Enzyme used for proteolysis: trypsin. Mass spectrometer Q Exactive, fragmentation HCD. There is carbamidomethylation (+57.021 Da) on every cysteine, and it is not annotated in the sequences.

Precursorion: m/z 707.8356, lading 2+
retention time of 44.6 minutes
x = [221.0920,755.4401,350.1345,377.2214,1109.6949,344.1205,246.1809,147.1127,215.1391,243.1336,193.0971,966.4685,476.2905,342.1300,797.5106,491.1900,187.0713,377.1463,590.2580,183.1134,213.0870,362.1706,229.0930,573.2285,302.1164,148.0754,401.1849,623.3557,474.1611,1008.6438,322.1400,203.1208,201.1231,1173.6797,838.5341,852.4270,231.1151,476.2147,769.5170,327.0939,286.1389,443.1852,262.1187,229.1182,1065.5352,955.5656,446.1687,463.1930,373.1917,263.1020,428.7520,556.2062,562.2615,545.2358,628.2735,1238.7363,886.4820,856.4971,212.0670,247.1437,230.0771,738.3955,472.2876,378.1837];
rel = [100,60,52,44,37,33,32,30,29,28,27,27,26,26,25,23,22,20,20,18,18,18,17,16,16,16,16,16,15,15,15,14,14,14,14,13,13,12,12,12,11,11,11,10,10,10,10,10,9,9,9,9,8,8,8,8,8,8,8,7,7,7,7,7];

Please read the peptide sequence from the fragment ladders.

The precursor ion at m/z 707.8356 carries charge 2+, so its neutral mass is 1413.657 Da.

y ladder from the C-terminus, baseline water + proton = 19.018:
y1 147.1127: +128.0949 = K
y2 246.1809: +99.0682 = V
y3 377.2214: +131.0405 = M
y4 476.2905: +99.0691 = V
y5 623.3557: +147.0652 = F
y7 852.4270: +229.0713 = a gap that could be D + N
y8 966.4685: +114.0415 = N
y9 1065.5352: +99.0667 = V
Step from the final y ion to the whole peptide (MH+): 349.13 = a gap that could be W + Y

The b ions, taken from the N-terminus, build up from a proton (1.007):
b2 221.0920: +220.0847 = a gap that could be G + Y
b3 350.1345: +129.0425 = E

Partial sequence: [gap 220.0847]EVN[gap 229.0713]FVMVK.

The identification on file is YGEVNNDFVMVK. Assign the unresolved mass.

The gap of 220.0847 is YG, calculated 220.085.
The gap of 229.0713 is ND, calculated 229.070.
Its calculated mass is 1413.660 Da, and the precursor gives 1413.657.

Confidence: very high
What each peak is:
| m/z | ion |
|---|---|
| 147.1127 | y1 |
| 246.1809 | y2 |
| 377.2214 | y3 |
| 476.2905 | y4 |
| 623.3557 | y5 |
| 852.4270 | y7 |
| 966.4685 | y8 |
| 1065.5352 | y9 |
| 221.0920 | b2 |
| 350.1345 | b3 |
| 545.2358 | b5-H2O |
| 193.0971 | a2 |
| 322.1400 | a3 |
| 286.1389 | GEV internal |
| 344.1205 | NND internal |
| 362.1706 | DFV internal |
| 377.1463 | NDF internal |
| 378.1837 | FVM internal |
| 443.1852 | VNND internal |
| 476.2147 | NDFV internal |
| 491.1900 | NNDF internal |